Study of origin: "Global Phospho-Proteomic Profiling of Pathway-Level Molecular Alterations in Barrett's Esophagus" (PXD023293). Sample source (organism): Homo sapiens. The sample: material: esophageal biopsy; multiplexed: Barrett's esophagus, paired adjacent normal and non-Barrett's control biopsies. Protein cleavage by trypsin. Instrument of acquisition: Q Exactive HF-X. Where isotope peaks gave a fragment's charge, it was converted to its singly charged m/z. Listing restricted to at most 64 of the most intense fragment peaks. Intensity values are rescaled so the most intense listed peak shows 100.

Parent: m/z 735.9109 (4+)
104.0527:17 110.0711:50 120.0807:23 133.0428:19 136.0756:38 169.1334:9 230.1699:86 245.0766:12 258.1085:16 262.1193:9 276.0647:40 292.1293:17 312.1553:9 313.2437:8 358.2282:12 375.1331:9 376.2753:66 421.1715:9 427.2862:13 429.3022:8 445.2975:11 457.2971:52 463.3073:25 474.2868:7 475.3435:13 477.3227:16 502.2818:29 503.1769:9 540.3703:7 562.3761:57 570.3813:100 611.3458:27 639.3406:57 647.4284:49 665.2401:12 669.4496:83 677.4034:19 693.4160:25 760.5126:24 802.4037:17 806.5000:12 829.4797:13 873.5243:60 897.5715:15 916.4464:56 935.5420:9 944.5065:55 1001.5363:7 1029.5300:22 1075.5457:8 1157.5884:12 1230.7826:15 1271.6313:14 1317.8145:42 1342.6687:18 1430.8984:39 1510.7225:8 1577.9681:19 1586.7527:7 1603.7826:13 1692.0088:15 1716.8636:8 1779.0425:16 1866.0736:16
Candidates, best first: {"[TMT6plex]-GAVLVC[Carbamidomethyl]DMSSNFLSK[TMT6plex]PVDVSK[TMT6plex]": "99%"}
Modified residues: a TMT 6/10/11-plex tag on the N-terminus, carbamidomethylation on C6, a TMT 6/10/11-plex tag on K15 and a TMT 6/10/11-plex tag on K21
Calculated mass: 2939.6069 Da
Share of listed intensity explained: 59%
Cleavages seen: 18 of 20
Protein match: Phosphoserine aminotransferase (PSAT1, Q9Y617)
Organism: Homo sapiens
Residues the ladder does not order: G1-A2, P16-V17
Peak identities: y1 at 376.2753 | y2 at 463.3073 | y3 at 562.3761 | y4 at 677.4034 | y6 at 873.5243 | y7 at 1230.7826 | y8 at 1317.8145 | y9 at 1430.8984 | y10 at 1577.9681 | y11 at 1692.0088 | y12 at 1779.0425 | y13 at 1866.0736 | b2 at 358.2282 | b3 at 457.2971 | b4 at 570.3813 | b5 at 669.4496 | b6 at 829.4797 | b7 at 944.5065 | b8 at 1075.5457 | b12 at 1510.7225 | y2-H2O at 445.2975 | a3 at 429.3022 | int(NF) at 262.1193 | int(C[Carbamidomethyl]D) at 276.0647 | int(PVD) at 312.1553 | int(VC[Carbamidomethyl]D) at 375.1331 | Imm-M at 104.0527 | Imm-F at 120.0807 | Imm-C(cam) at 133.0428 | whole tag at 230.1699